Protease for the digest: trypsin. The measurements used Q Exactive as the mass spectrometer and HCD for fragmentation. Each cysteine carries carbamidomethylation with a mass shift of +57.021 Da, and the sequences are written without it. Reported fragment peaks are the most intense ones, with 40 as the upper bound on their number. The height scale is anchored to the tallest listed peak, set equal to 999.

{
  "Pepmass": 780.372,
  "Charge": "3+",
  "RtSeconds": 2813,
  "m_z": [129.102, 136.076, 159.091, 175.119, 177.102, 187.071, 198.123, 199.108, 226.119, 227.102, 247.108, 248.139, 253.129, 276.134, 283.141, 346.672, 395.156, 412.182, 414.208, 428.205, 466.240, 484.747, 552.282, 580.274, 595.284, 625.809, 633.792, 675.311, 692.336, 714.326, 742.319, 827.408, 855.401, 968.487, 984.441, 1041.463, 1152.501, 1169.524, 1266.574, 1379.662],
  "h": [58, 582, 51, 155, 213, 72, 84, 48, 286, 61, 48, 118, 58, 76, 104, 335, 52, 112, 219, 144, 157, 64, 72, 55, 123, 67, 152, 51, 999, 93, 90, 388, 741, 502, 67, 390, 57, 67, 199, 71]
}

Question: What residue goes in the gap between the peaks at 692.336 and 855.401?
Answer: Measured gap 163.065 versus residue mass 163.063: a match to tyrosine (Y).

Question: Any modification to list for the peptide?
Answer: The answer is no.

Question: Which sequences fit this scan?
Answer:
1. NFAGYMYILPQGEYPEYQR: near certain, 99%

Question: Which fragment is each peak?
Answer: 136.076 (immonium Y), 175.119 (y1+), 187.071 (GE internal), 198.123 (PQ-CO internal), 199.108 (PE-CO internal), 226.119 (PQ internal), 227.102 (PE internal), 276.134 (FAG internal), 283.141 (PQG internal), 346.672 (y5++), 412.182 (PQGE internal), 428.205 (y6++), 466.240 (y3+), 595.284 (y4+), 633.792 (y10++), 675.311 (y5-NH3+), 692.336 (y5+), 855.401 (y6+), 984.441 (y7+), 1041.463 (y8+), 1152.501 (y9-NH3+), 1169.524 (y9+), 1266.574 (y10+), 1379.662 (y11+)

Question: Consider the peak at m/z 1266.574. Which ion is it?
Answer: The ion y10+ accounts for m/z 1266.574: the last 10 residues (PQGEYPEYQR), charge 1+.

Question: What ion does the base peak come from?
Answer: m/z 692.336 is due to y5+, that is, the last 5 residues (PEYQR), charge 1+.

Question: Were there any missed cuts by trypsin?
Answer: Zero.